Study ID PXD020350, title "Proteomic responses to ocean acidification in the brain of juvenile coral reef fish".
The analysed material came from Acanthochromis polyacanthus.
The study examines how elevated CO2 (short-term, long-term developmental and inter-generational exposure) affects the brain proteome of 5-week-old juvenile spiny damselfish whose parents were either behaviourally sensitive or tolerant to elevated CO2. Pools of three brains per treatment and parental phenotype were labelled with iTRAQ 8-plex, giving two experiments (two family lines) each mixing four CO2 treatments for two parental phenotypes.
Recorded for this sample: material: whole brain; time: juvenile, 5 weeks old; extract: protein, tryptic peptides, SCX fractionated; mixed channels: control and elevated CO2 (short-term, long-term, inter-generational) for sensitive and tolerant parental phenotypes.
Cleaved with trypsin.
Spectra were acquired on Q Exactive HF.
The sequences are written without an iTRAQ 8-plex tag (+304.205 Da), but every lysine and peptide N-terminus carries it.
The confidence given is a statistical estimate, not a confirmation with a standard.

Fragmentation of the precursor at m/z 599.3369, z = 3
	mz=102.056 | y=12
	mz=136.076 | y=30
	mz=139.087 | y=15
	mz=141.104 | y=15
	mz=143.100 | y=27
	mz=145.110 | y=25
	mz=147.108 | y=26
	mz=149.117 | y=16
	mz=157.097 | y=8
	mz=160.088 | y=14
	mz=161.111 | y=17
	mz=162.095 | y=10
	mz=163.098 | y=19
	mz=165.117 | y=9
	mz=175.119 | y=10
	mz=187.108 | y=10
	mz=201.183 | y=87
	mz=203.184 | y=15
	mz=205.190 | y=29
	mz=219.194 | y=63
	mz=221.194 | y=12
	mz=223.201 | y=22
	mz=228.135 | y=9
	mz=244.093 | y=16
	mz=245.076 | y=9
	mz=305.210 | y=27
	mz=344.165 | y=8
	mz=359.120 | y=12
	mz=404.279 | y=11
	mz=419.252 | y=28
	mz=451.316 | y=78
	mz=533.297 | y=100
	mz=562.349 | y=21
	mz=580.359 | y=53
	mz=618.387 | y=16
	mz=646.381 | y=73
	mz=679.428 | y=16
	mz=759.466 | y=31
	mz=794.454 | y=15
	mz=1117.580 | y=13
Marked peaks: y1 +K (451.316) | y2 +E (580.359) | y3 +V (679.428) | y4 +D (794.454) | b1 +N (419.252) | b2 +N (533.297) | b3 +L (646.381) | b4 +L (759.466) | b7 +NED (1117.580) | y2-18 (562.349) | a3 (618.387) | int. NL (228.135) | int. NE (244.093) | int. ED (245.076) | int. NED (359.120) | immonium E (102.056) | cleaved tag (305.210)
Candidate: NNLLNEDVEK
Assignment confidence: 99%
Other possibilities: n/a
Modified residues: only the fixed ones; Molecular formula: C63[13C]14H130N20[15N]2O26; Mass error: -2.7 ppm; Explained intensity: 51%; From protein: Protein kinase C and casein kinase substrate in neurons 1a (A0A3Q1F9L7); Residues: 102-111